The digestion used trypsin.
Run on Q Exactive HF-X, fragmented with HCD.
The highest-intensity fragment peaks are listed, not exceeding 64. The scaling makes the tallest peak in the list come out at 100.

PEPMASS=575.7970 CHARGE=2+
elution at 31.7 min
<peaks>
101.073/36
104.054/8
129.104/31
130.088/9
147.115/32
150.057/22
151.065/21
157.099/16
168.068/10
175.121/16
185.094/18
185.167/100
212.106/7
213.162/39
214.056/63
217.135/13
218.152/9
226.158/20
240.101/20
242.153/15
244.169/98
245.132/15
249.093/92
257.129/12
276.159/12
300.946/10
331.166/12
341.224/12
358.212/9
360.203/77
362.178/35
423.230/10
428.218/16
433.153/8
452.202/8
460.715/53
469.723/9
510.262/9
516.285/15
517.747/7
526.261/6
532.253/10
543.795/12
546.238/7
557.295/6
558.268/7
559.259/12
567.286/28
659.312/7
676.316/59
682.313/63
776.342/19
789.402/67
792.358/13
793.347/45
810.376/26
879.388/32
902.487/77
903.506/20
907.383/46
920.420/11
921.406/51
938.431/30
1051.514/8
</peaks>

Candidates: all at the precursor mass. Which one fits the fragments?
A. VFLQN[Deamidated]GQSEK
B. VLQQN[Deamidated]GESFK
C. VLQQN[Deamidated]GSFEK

Chosen: C (VLQQN[Deamidated]GSFEK). b and y ions matched in the spectrum: 4 for A, 11 for B and 13 for C.

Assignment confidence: very high, 99%
Labelled peaks:
m/z 185.167: a2
m/z 682.313: y6
m/z 460.715: y8-H2O 2+
m/z 921.406: y8-NH3
m/z 793.347: y7-NH3
m/z 213.162: b2
m/z 101.073: imm Q
m/z 147.115: y1
m/z 129.104: y1-H2O
m/z 938.431: y8
m/z 567.286: y5
m/z 810.376: y7
m/z 792.358: y7-H2O
m/z 341.224: b3
m/z 276.159: y2
m/z 920.420: y8-H2O
m/z 423.230: y3
m/z 130.088: y1-NH3
m/z 469.723: y8 2+
m/z 510.262: y4
m/z 1051.514: y9
m/z 517.747: y9-NH3 2+
m/z 526.261: y9 2+